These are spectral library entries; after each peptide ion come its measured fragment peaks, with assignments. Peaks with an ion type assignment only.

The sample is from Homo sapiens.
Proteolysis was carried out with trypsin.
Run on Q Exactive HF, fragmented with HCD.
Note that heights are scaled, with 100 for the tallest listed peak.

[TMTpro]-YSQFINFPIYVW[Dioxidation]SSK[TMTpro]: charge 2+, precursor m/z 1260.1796
120.081 4 F immonium
183.149 6 int PI-CO
211.144 7 int PI
305.215 29 cleaved tag
363.166 4 int SQF
374.208 10 int PIY
375.204 4 int FIN
440.284 28 a1
451.320 41 y1
468.278 67 b1
473.277 5 int PIYV
527.316 5 a2
537.300 4 b2-H2O
538.353 32 y2
555.311 32 b2
625.385 37 y3
655.375 16 a3
665.358 13 b3-H2O
683.370 70 b3
691.348 4 int PIYVW[Dioxidation]
802.444 36 a4
826.429 27 y4-NH3
830.438 100 b4
843.455 47 y4
915.528 16 a5
942.523 30 y5
943.523 63 b5
1029.573 10 a6
1040.544 3 b6-NH3
1057.566 74 b6
1087.572 4 y6-H2O
1105.587 38 y6
1176.639 20 a7
1187.608 3 b7-NH3
1204.634 50 b7
1218.667 4 y7
1251.670 5 parent-NH3++
1297.714 5 y8-H2O
1301.682 3 b8
1315.724 65 y8
1414.771 7 b9
1462.793 14 y9
1576.837 11 y10
1689.921 4 y11
Assignment confidence: fairly confident, 90%

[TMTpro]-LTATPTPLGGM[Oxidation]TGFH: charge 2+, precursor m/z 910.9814
110.072 36 H immonium
120.081 4 F immonium
156.077 100 y1
268.166 4 int PLG
285.135 5 y2-H2O
303.146 16 y2
305.215 13 cleaved tag
325.187 4 int PLGG
360.167 15 y3
390.304 15 a1
418.299 38 b1
461.215 14 y4
491.353 3 a2
519.347 21 b2
544.252 4 y5-CH4SO
562.390 4 a3
572.374 5 b3-H2O
590.384 30 b3
601.275 8 y6-CH4SO
608.252 3 y5
658.296 15 y7-CH4SO
663.438 8 a4
665.273 4 y6
673.423 8 b4-H2O
691.432 64 b4
722.294 9 y7
861.540 5 a6
868.433 25 y9-CH4SO
871.524 7 b6-H2O
878.983 21 parent-CH4SO++
889.534 38 b6
932.432 11 y9
1066.535 16 y11-CH4SO
1099.672 9 b8
1130.532 5 y11
1156.693 4 b9
1167.579 5 y12-CH4SO
1213.718 5 b10
1339.667 5 y14-CH4SO
Assignment confidence: confident, 99%

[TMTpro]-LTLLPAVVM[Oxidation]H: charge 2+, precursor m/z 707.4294
110.072 40 H immonium
141.103 5 int PA-CO
156.077 81 y1
169.097 14 int PA
239.114 28 y2-CH4SO
268.166 12 int PAV
285.102 13 y2-H2O
303.112 18 y2
305.215 7 cleaved tag
338.183 9 y3-CH4SO
367.235 4 int PAVV
390.305 5 a1
402.181 7 y3
418.298 19 b1
437.251 2 y4-CH4SO
501.250 3 y4
501.337 2 b2-H2O
514.271 2 int PAVVM[Oxidation]
519.347 20 b2
604.438 6 a3
605.342 7 y6-CH4SO
614.422 8 b3-H2O
632.431 53 b3
669.340 4 y6
675.426 3 parent-CH4SO++
717.520 7 a4
745.516 100 b4
885.615 2 a6
913.606 26 b6
984.681 2 a7
1012.674 11 b7
1111.741 4 b8
Assignment confidence: confident, 99%